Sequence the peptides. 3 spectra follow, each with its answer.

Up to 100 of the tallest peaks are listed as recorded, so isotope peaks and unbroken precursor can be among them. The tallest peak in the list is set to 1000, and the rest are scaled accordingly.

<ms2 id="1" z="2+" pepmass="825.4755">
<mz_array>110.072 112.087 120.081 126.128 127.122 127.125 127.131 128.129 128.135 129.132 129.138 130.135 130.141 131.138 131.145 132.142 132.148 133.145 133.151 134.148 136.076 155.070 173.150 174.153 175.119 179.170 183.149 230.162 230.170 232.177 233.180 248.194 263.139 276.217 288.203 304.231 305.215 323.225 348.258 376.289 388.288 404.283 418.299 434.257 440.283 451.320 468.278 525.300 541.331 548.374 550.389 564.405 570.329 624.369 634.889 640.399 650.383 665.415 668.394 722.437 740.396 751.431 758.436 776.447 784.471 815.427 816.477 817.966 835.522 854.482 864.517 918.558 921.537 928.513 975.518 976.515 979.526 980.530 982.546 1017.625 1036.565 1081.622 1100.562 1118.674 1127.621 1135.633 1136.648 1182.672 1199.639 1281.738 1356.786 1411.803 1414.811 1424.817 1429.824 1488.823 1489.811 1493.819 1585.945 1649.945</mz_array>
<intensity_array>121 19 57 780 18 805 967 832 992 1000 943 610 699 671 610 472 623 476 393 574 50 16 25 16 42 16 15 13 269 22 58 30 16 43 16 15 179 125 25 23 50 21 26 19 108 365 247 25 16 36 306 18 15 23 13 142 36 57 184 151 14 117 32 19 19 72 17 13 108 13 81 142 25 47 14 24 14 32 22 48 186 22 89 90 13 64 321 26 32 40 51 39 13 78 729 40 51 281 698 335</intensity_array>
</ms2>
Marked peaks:
126.128  tag reporter
127.122  tag reporter
127.125  tag reporter
127.131  tag reporter
128.129  tag reporter
128.135  tag reporter
129.132  tag reporter
129.138  tag reporter
130.135  tag reporter
130.141  tag reporter
131.138  tag reporter
131.145  tag reporter
132.142  tag reporter
132.148  tag reporter
133.145  tag reporter
133.151  tag reporter
134.148  tag reporter
136.076  Imm-Y
305.215  tag ion
440.283  a1
451.320  y1
468.278  b1
541.331  a2
550.389  y2
640.399  a3
650.383  b3-18
665.415  y3
668.394  b3
722.437  y4
751.431  b4-64
815.427  b4
816.477  parent-18(2+)
835.522  y5
864.517  b5-64
918.558  y6-64
921.537  b6-64
928.513  b5
1017.625  y7-64
1036.565  b7-64
1081.622  y7
1100.562  b7
1118.674  y8-64
1135.633  b8-64
1182.672  y8
1199.639  b8
1649.945  parent
Likeliest peptide: (+304.21)-YTVM(+15.99)LGDVK(+304.21)
Probability correct: 99%
Chemical formula: C62[13C]14H126N12[15N]4O21S
Protein's organism: Python bivittatus
Measured neutral mass: 1648.936 Da

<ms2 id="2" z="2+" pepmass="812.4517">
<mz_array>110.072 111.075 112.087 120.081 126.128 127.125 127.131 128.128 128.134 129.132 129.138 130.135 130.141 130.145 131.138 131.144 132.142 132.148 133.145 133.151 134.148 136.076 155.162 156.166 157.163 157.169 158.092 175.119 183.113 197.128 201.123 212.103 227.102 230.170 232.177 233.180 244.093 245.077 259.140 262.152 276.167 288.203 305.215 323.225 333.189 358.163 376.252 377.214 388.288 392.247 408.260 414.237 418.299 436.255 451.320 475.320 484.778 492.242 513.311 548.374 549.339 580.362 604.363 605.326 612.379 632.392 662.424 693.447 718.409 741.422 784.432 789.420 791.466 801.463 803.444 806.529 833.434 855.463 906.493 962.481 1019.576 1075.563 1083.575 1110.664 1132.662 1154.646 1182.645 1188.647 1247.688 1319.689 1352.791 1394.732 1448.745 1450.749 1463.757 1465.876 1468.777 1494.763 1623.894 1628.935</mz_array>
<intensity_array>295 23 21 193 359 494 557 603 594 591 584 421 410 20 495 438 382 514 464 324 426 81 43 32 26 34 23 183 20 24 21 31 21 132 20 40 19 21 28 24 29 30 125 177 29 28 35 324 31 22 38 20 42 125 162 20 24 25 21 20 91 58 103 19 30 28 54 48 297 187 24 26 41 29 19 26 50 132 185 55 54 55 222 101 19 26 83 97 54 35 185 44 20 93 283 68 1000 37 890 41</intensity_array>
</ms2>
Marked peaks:
112.087  Imm-R-17
126.128  tag reporter
127.125  tag reporter
127.131  tag reporter
128.128  tag reporter
128.134  tag reporter
129.132  tag reporter
129.138  tag reporter
130.135  tag reporter
130.141  tag reporter
130.145  tag reporter
131.138  tag reporter
131.144  tag reporter
132.142  tag reporter
132.148  tag reporter
133.145  tag reporter
133.151  tag reporter
134.148  tag reporter
158.092  y1-17
175.119  y1
259.140  y2-17
276.167  y2
305.215  tag ion
358.163  int(IED)
377.214  y3
408.260  a1
436.255  b1
492.242  y4
549.339  b2
605.326  y5
662.424  b3
718.409  y6
791.466  b4
803.444  parent-18(2+)
833.434  y7
906.493  b5
962.481  y8
1019.576  b6
1075.563  y9
1132.662  b7
1188.647  y10
1247.688  b8
1623.894  parent
Likeliest peptide: (+304.21)-MIIEDLLDTTR
Probability correct: 99%
Chemical formula: C64[13C]7H123N15[15N]2O23S
Protein's organism: Python bivittatus
Measured neutral mass: 1622.889 Da

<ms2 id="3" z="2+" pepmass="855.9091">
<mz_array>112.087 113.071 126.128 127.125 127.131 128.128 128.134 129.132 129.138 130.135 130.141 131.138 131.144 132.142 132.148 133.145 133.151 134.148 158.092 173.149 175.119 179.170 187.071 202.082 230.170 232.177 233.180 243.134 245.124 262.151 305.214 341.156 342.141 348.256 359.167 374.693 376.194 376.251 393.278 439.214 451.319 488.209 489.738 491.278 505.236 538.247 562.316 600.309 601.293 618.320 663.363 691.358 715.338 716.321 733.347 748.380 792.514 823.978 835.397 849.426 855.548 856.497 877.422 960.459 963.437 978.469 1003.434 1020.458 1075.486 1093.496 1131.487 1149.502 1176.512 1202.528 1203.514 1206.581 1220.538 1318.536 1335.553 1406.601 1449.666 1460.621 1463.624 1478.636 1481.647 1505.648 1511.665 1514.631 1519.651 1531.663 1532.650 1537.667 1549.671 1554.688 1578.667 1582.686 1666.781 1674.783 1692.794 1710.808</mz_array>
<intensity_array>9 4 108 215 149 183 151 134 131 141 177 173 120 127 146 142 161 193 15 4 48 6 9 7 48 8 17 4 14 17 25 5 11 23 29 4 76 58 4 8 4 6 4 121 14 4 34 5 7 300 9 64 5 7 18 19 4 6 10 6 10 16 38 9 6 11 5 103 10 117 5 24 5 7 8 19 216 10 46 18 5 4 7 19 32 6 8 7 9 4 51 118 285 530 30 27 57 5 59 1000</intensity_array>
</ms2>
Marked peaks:
112.087  Imm-R-17
126.128  tag reporter
127.125  tag reporter
127.131  tag reporter
128.128  tag reporter
128.134  tag reporter
129.132  tag reporter
129.138  tag reporter
130.135  tag reporter
130.141  tag reporter
131.138  tag reporter
131.144  tag reporter
132.142  tag reporter
132.148  tag reporter
133.145  tag reporter
133.151  tag reporter
134.148  tag reporter
158.092  y1-17
175.119  y1
245.124  y2-17
262.151  y2
305.214  tag ion
348.256  a1
359.167  y3-17
376.194  y3
376.251  b1
488.209  y4-17
491.278  b2
505.236  y4
562.316  b3
600.309  y5-18
601.293  y5-17
618.320  y5
663.363  a4
691.358  b4
715.338  y6-18
716.321  y6-17
733.347  y6
748.380  b5
849.426  a6
877.422  b6
960.459  b7-18
963.437  y8
978.469  b7
1003.434  y9-17
1020.458  y9
1075.486  b8-18
1093.496  b8
1131.487  y10-18
1149.502  y10
1202.528  y11-18
1203.514  y11-17
1206.581  b9
1220.538  y11
1318.536  y12-17
1335.553  y12
1449.666  b11
1710.808  parent
Likeliest peptide: (+304.21)-ADAEGETDLENSR
Probability correct: 99%
Chemical formula: C62[13C]7H112N18[15N]2O30
Protein's organism: Python bivittatus
Measured neutral mass: 1709.804 Da

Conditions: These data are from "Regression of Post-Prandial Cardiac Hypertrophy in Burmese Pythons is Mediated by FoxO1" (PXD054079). The sample under study is from Python bivittatus. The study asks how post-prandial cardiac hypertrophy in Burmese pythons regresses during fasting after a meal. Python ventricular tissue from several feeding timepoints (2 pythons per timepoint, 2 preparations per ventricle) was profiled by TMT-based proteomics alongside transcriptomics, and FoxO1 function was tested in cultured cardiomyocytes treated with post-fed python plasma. The protease here was trypsin. Instrument = Q Exactive HF-X. Fragment peaks have been charge-reduced to 1+ wherever their charge could be determined.